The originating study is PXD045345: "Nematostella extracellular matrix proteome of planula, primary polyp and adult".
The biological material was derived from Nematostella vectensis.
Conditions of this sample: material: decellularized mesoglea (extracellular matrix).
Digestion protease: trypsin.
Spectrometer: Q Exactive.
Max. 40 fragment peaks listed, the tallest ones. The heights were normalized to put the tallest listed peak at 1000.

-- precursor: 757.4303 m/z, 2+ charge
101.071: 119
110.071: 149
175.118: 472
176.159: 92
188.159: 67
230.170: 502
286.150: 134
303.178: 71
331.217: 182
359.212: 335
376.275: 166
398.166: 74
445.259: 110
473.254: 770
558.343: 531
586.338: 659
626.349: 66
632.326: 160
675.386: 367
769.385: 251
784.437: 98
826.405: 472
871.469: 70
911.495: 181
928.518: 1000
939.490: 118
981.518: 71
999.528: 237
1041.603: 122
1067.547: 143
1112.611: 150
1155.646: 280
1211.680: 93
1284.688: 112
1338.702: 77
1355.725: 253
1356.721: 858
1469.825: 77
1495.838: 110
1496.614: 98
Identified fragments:
| m/z | ion |
|---|---|
| 928.518 | y8 |
| 473.254 | b2 |
| 586.338 | b3 |
| 558.343 | a3 |
| 230.170 | intact tag |
| 175.118 | y1 |
| 359.212 | b1 |
| 1155.646 | y10 |
| 999.528 | b7 |
| 331.217 | a1 |
| 911.495 | y8-NH3 |
| 1112.611 | b8 |
| 286.150 | y2-NH3 |
| 1041.603 | y9 |
| 101.071 | Imm-Q |
| 445.259 | a2 |
| 784.437 | b5 |
| 1211.680 | b9 |
| 303.178 | y2 |
| 981.518 | b7-H2O |
| 871.469 | b6 |
| 626.349 | int PTSQLV |
Suggested sequence: (tmt)-ENIPTSQLVQR
P(correct): 99%
Modifications: a TMT 6/10/11-plex tag on the N-terminus
Elemental formula: C62[13C]4H113N18[15N]O21
Theoretical neutral mass: 1512.8463 Da
Protein's organism: Nematostella vectensis
Order taken from the database: P4-T5